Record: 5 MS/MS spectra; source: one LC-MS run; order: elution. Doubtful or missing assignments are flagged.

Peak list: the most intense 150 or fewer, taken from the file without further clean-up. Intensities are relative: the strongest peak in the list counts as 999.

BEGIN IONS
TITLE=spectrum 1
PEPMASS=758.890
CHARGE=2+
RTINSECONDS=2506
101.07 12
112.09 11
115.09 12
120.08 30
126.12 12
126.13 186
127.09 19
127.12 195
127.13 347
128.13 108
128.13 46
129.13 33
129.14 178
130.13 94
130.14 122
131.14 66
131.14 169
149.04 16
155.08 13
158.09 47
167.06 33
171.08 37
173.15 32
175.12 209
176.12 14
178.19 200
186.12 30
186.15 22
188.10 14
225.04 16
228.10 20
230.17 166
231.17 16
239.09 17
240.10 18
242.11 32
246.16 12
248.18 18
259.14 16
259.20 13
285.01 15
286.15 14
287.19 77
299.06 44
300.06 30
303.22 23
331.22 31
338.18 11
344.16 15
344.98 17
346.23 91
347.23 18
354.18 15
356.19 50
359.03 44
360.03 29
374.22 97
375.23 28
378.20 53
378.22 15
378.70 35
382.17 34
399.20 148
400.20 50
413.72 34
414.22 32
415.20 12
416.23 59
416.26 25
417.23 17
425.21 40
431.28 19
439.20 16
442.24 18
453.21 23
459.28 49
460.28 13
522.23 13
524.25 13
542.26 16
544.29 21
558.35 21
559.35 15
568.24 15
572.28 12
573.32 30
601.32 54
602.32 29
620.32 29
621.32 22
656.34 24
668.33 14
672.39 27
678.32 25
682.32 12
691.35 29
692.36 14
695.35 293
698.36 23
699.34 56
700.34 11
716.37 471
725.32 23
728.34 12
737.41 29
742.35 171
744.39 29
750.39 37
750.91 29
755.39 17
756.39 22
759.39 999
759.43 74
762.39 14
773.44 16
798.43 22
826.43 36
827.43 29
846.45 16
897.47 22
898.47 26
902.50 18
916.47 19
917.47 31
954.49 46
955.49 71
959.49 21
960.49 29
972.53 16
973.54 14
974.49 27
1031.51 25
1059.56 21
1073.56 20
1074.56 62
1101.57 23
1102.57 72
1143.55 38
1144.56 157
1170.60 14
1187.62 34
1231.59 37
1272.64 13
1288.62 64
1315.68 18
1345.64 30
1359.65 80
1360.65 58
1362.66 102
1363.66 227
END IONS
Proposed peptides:
1) (tmt)-GSP(ox)GGPGAAGFP(ox)GAR	likely
Annotation:
175.12: y1
246.16: y2
416.23: y4
620.32: y6
691.35: y7
762.39: y8
916.47: y10
1143.55: y13
572.28: y13 2+
287.19: b1
374.22: b2
544.29: b4
601.32: b5
755.39: b7
826.43: b8
897.47: b9
954.49: b10
158.09: y1-NH3
286.15: y3-NH3
399.20: y4-NH3
259.20: a1
346.23: a2
459.28: a3
573.32: a5
798.43: a8
228.10: internal P(ox)GG
242.11: internal P(ox)GA
354.18: internal PGAAG
382.17: internal P(ox)GGPG
453.21: internal P(ox)GGPGA
112.09: imm. R-NH3
120.08: imm. F
230.17: cleaved tag
126.12: tag reporter
126.13: tag reporter
127.12: tag reporter
127.13: tag reporter
128.13: tag reporter
128.13: tag reporter
129.13: tag reporter
129.14: tag reporter
130.13: tag reporter
130.14: tag reporter
131.14: tag reporter
131.14: tag reporter
176.12: y1 isotope
231.17: cleaved tag isotope
347.23: a2 isotope
375.23: b2 isotope
400.20: y4-NH3 isotope
417.23: y4 isotope
460.28: a3 isotope
602.32: b5 isotope
621.32: y6 isotope
692.36: y7 isotope
827.43: b8 isotope

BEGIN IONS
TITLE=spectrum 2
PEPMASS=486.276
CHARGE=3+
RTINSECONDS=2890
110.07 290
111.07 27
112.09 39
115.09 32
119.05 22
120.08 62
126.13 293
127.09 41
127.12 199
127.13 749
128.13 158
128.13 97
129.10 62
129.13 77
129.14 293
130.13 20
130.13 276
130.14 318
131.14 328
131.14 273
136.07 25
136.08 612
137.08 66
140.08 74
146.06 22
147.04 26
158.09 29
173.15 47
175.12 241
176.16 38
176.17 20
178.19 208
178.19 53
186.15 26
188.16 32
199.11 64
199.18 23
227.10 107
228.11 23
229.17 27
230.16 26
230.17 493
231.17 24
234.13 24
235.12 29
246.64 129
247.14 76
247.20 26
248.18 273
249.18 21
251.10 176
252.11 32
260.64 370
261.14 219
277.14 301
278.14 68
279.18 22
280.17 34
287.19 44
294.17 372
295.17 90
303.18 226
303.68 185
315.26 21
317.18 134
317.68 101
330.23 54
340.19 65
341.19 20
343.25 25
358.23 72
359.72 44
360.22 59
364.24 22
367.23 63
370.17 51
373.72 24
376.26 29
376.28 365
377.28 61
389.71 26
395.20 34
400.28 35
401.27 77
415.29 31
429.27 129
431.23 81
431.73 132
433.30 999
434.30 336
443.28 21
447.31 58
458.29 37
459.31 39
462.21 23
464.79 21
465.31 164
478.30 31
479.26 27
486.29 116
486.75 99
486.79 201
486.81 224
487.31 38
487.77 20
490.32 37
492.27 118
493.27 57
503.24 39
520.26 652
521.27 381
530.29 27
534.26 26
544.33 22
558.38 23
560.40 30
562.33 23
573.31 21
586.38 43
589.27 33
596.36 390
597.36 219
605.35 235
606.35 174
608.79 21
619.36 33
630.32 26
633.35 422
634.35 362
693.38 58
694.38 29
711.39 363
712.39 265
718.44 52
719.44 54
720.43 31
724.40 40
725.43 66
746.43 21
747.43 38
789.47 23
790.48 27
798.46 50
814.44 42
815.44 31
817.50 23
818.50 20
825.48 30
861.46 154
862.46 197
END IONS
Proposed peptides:
1) HRPELIDYGK(tmt)	confident
Chemical formula: C63[13C]4H106N17[15N]O18; Cleavages seen: 7 of 9; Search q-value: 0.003; From protein: Alpha-actinin-1 (ACTN1, P12814); Order not fixed by the main ion series: H1-R2, P3-E4
Annotation:
376.28: y1
433.30: y2
596.36: y3
711.39: y4
294.17: b2
520.26: b4
260.64: b4 2+
633.35: b5
317.18: b5 2+
746.43: b6
373.72: b6 2+
861.46: b7
431.23: b7 2+
415.29: y2-H2O
693.38: y4-H2O
277.14: b2-NH3
503.24: b4-NH3
492.27: a4
605.35: a5
718.44: a6
199.11: internal PE-CO
227.10: internal PE
340.19: internal PEL
110.07: imm. H
112.09: imm. R-NH3
136.08: imm. Y
230.17: cleaved tag
126.13: tag reporter
127.12: tag reporter
127.13: tag reporter
128.13: tag reporter
128.13: tag reporter
129.13: tag reporter
129.14: tag reporter
130.13: tag reporter
130.13: tag reporter
130.14: tag reporter
131.14: tag reporter
131.14: tag reporter
111.07: imm. H isotope
137.08: imm. Y isotope
228.11: internal PE isotope
231.17: cleaved tag isotope
261.14: b4 2+ isotope
278.14: b2-NH3 isotope
295.17: b2 isotope
317.68: b5 2+ isotope
341.19: internal PEL isotope
377.28: y1 isotope
434.30: y2 isotope
493.27: a4 isotope
521.27: b4 isotope
597.36: y3 isotope
606.35: a5 isotope
694.38: y4-H2O isotope
712.39: y4 isotope

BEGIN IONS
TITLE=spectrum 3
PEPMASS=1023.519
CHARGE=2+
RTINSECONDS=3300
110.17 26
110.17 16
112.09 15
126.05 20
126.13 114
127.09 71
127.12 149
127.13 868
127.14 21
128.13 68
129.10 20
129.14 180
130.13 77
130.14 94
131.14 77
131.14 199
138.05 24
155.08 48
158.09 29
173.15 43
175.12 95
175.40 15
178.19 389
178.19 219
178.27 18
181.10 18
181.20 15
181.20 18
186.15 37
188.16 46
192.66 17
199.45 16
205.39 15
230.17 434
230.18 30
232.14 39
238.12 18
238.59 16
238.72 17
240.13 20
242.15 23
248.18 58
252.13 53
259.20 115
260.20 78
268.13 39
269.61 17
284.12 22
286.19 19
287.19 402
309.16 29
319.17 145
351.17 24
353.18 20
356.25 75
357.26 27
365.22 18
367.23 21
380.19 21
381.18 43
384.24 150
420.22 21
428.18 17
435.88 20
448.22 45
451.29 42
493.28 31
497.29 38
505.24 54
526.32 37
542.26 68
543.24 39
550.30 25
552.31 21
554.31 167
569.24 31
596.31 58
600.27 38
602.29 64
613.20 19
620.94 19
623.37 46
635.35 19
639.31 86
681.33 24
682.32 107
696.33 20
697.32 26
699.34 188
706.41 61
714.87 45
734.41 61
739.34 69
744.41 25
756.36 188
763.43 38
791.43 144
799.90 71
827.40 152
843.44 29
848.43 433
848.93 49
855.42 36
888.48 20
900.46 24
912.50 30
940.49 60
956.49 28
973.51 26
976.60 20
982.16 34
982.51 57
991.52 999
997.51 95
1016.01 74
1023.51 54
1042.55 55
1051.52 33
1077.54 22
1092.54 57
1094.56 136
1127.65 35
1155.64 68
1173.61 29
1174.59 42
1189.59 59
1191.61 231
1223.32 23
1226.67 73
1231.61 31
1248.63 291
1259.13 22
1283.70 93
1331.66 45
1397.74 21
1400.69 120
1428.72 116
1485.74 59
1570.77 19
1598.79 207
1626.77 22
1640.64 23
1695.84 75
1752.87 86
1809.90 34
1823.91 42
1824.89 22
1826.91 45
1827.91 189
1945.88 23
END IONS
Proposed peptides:
1) (tmt)-GPP(ox)GPM(ox)GPPGLAGPPGESGR	likely
2) (tmt)-GPP(ox)GP(ox)MGPPGLAGPPGESGR	unlikely
Too few site-determining ions to place the modification firmly.
Annotation, assuming the first:
175.12: y1
232.14: y2
319.17: y3
448.22: y4
505.24: y5
602.29: y6
699.34: y7
756.36: y8
827.40: y9
940.49: y10
997.51: y11
1094.56: y12
1191.61: y13
596.31: y13 2+
1248.63: y14
287.19: b1
384.24: b2
497.29: b3
554.31: b4
855.42: b7
158.09: y1-NH3
681.33: y7-H2O
682.32: y7-NH3
739.34: y8-NH3
1077.54: y12-NH3
1173.61: y13-H2O
1174.59: y13-NH3
1231.61: y14-NH3
1428.72: y16-CH4SO
1485.74: y17-CH4SO
1598.79: y18-CH4SO
1695.84: y19-CH4SO
734.41: b6-CH4SO
791.43: b7-CH4SO
888.48: b8-CH4SO
1042.55: b10-CH4SO
1155.64: b11-CH4SO
1226.67: b12-CH4SO
1283.70: b13-CH4SO
259.20: a1
356.25: a2
526.32: a4
991.52: p-CH4SO 2+
1023.51: p 2+
242.15: internal GLA
252.13: internal GPP
268.13: internal PP(ox)G
284.12: internal PGE
309.16: internal GPPG
365.22: internal PPGL
381.18: internal PPGE
428.18: internal PGESG
493.28: internal PPGLAG
569.24: internal PP(ox)GPM(ox)G
112.09: imm. R-NH3
230.17: cleaved tag
126.13: tag reporter
127.12: tag reporter
127.13: tag reporter
127.14: tag reporter
128.13: tag reporter
129.14: tag reporter
130.13: tag reporter
130.14: tag reporter
131.14: tag reporter
131.14: tag reporter

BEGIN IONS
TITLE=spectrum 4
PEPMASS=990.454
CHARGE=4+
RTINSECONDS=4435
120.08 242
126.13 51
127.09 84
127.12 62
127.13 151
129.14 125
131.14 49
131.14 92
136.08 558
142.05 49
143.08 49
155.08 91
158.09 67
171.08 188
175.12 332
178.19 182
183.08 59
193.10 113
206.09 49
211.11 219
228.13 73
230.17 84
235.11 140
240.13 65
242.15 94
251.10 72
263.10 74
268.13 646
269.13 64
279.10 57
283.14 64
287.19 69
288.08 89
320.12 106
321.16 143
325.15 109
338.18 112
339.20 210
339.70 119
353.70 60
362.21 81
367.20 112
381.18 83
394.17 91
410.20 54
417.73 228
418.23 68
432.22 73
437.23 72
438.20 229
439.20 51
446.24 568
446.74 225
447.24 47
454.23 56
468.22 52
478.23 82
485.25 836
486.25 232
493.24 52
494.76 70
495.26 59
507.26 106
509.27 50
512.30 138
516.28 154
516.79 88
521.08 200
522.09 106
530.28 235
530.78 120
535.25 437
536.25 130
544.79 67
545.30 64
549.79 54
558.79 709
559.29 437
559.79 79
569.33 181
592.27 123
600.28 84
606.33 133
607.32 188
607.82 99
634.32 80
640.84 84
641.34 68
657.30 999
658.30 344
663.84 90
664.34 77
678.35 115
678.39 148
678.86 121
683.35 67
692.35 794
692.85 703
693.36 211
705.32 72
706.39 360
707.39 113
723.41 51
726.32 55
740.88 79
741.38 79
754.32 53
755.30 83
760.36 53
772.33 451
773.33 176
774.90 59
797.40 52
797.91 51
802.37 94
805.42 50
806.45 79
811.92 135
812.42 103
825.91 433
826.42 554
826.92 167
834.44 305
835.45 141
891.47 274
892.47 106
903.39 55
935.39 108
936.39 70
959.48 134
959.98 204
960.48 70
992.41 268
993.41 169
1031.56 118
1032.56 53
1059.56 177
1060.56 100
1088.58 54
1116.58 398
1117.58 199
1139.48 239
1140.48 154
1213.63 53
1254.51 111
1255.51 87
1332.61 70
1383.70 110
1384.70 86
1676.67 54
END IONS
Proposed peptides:
1) (tmt)-GPQGHQGPAGPP(ox)GPP(ox)GPP(ox)GP(ox)PGVSGGGYDFGYDGDFYR	unlikely
2) (tmt)-GPQGHQGPAGPP(ox)GPP(ox)GP(ox)PGPP(ox)GVSGGGYDFGYDGDFYR	unlikely
Too few site-determining ions to place the modification firmly.
Annotation, assuming the first:
175.12: y1
338.18: y2
485.25: y3
600.28: y4
657.30: y5
772.33: y6
935.39: y7
992.41: y8
1139.48: y9
1254.51: y10
287.19: b1
512.30: b3
569.33: b4
706.39: b5
353.70: b5 2+
834.44: b6
417.73: b6 2+
891.47: b7
446.24: b7 2+
494.76: b8 2+
1059.56: b9
530.28: b9 2+
1116.58: b10
558.79: b10 2+
1213.63: b11
607.32: b11 2+
663.84: b12 2+
1383.70: b13
692.35: b13 2+
740.88: b14 2+
797.40: b15 2+
825.91: b16 2+
959.48: b19 2+
158.09: y1-NH3
321.16: y2-NH3
468.22: y3-NH3
754.32: y6-H2O
755.30: y6-NH3
437.23: b7-H2O 2+
549.79: b10-H2O 2+
683.35: b13-H2O 2+
678.39: a5
806.45: a6
1031.56: a9
1088.58: a10
127.09: internal GP-CO
143.08: internal P(ox)G-CO
155.08: internal GP
171.08: internal P(ox)G
211.11: internal PP(ox)
235.11: internal DF-CO
251.10: internal YD-CO
263.10: internal DF
268.13: internal GPP(ox)
279.10: internal YD
288.08: internal DGD
320.12: internal DFG
325.15: internal GPP(ox)G
367.20: internal P(ox)PGV
381.18: internal P(ox)GPP(ox)
438.20: internal P(ox)GPP(ox)G
454.23: internal P(ox)PGVS
478.23: internal PP(ox)GPP(ox)
493.24: internal PAGPP(ox)G
535.25: internal PP(ox)GPP(ox)G
120.08: imm. F
136.08: imm. Y
230.17: cleaved tag
126.13: tag reporter
127.12: tag reporter
127.13: tag reporter
129.14: tag reporter
131.14: tag reporter
131.14: tag reporter
269.13: internal GPP(ox) isotope
418.23: b6 2+ isotope
439.20: internal P(ox)GPP(ox)G isotope
446.74: b7 2+ isotope
447.24: b7 2+ 2nd isotope
486.25: y3 isotope
495.26: b8 2+ isotope
530.78: b9 2+ isotope
536.25: internal PP(ox)GPP(ox)G isotope
559.29: b10 2+ isotope
559.79: b10 2+ 2nd isotope
607.82: b11 2+ isotope
658.30: y5 isotope
664.34: b12 2+ isotope
692.85: b13 2+ isotope
693.36: b13 2+ 2nd isotope
707.39: b5 isotope
741.38: b14 2+ isotope
773.33: y6 isotope
797.91: b15 2+ isotope
826.42: b16 2+ isotope
826.92: b16 2+ 2nd isotope
835.45: b6 isotope
892.47: b7 isotope
936.39: y7 isotope
959.98: b19 2+ isotope
960.48: b19 2+ 2nd isotope
993.41: y8 isotope
1032.56: a9 isotope
1060.56: b9 isotope
1117.58: b10 isotope
1140.48: y9 isotope
1255.51: y10 isotope
1384.70: b13 isotope

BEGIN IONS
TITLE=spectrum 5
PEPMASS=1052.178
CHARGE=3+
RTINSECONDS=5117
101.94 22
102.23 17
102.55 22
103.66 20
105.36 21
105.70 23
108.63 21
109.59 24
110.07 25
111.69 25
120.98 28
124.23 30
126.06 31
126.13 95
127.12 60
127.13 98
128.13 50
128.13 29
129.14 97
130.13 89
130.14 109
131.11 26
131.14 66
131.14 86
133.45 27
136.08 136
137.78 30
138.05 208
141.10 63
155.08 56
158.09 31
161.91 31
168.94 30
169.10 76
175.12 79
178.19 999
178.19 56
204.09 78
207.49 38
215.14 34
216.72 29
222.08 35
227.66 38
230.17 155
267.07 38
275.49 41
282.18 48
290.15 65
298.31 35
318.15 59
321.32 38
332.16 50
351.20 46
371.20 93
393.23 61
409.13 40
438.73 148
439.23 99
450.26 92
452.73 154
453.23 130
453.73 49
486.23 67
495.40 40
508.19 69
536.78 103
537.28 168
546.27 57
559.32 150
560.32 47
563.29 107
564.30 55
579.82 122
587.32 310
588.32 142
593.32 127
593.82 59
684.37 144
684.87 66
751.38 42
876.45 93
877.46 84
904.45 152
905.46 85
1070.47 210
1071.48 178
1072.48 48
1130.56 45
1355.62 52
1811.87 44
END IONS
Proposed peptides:
1) (tmt)-YGHPGYPALVTYSYGGAVPSYC(cam)PAYGR as its M+2 isotope	probable
Chemical formula: C144[13C]4H207N34[15N]O40S; Cleavages seen: 11 of 26; From protein: Tensin-2 (TNS2, Q63HR2); Order not fixed by the main ion series: P7-A8, V10-V18, P19-C22, P23-G26
Annotation:
175.12: y1
563.29: y5
1070.47: y9
393.23: b1
450.26: b2
587.32: b3
684.37: b4
371.20: b5 2+
904.45: b6
452.73: b6 2+
536.78: b8 2+
593.32: b9 2+
158.09: y1-NH3
546.27: y5-NH3
559.32: a3
876.45: a6
282.18: internal PAL
318.15: internal PGY
332.16: internal YPA
486.23: internal PGYPA
508.19: internal PSYC(cam)
110.07: imm. H
136.08: imm. Y
230.17: cleaved tag
126.13: tag reporter
127.12: tag reporter
127.13: tag reporter
128.13: tag reporter
128.13: tag reporter
129.14: tag reporter
130.13: tag reporter
130.14: tag reporter
131.14: tag reporter
131.14: tag reporter
453.23: b6 2+ isotope
453.73: b6 2+ 2nd isotope
537.28: b8 2+ isotope
560.32: a3 isotope
564.30: y5 isotope
588.32: b3 isotope
593.82: b9 2+ isotope
877.46: a6 isotope
905.46: b6 isotope
1071.48: y9 isotope
1072.48: y9 2nd isotope

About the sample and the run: Sample from Homo sapiens. The study examines how exposure to conventional glucose-based peritoneal dialysis fluid changes the proteome of peritoneal vascular endothelium. Omental arterioles were micro-dissected from biopsies of children on peritoneal dialysis and of age-matched controls with normal renal function, then compared by TMT multiplexed proteomics; a parallel in vitro endothelial cell model tested dialysis fluid with and without alanyl-glutamine. The enzyme used for digestion was trypsin. Spectra from Q Exactive, fragmentation method HCD.